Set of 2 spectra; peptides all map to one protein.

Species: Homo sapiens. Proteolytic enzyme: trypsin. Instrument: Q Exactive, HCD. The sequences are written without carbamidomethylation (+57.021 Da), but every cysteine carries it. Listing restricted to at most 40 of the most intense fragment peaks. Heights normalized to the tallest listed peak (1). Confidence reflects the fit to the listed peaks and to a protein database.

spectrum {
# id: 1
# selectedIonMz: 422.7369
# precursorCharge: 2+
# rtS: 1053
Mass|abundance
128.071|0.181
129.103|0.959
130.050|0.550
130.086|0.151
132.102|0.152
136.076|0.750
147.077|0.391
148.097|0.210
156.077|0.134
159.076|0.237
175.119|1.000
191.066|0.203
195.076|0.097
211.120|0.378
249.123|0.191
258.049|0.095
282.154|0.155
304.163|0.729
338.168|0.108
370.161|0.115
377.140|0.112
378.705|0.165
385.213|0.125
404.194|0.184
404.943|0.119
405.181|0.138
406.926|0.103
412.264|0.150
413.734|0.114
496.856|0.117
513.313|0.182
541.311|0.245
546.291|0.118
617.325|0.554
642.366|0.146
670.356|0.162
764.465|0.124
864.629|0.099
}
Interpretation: ARALEQ(+0.98)R
Assignment confidence: high
Runners-up: -
Fragment annotation:
mz,ion
175.119,y1
211.120,b2-NH3
282.154,b3-NH3
304.163,y2
378.705,y6-NH3 2+
412.264,b4
413.734,parent-H2O 2+
513.313,a5
541.311,b5
546.291,y4
617.325,y5
670.356,b6

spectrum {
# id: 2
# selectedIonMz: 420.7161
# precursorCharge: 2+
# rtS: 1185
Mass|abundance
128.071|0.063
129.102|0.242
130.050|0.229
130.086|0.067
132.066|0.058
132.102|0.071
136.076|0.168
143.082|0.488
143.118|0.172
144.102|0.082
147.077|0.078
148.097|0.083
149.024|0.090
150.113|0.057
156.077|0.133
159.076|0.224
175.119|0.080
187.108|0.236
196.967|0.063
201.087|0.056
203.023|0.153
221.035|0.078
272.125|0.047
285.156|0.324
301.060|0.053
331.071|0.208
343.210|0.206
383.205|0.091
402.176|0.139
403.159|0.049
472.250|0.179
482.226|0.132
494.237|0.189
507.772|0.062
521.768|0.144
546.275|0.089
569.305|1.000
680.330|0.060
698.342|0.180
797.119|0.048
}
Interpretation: AAEPERPA
Assignment confidence: high
Runners-up: -
Fragment annotation:
mz,ion
143.082,b2
187.108,y2
201.087,int(AE)
272.125,b3
285.156,y5 2+
343.210,y3
383.205,int(PER)
472.250,y4
569.305,y5
680.330,y6-H2O
698.342,y6

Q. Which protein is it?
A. Filensin (BFSP1, Q12934).

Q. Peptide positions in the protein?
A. AAEPERPA (24-31), ARALEQR (58-64).

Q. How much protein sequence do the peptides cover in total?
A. Coverage by residue: 15 of 665 (2%).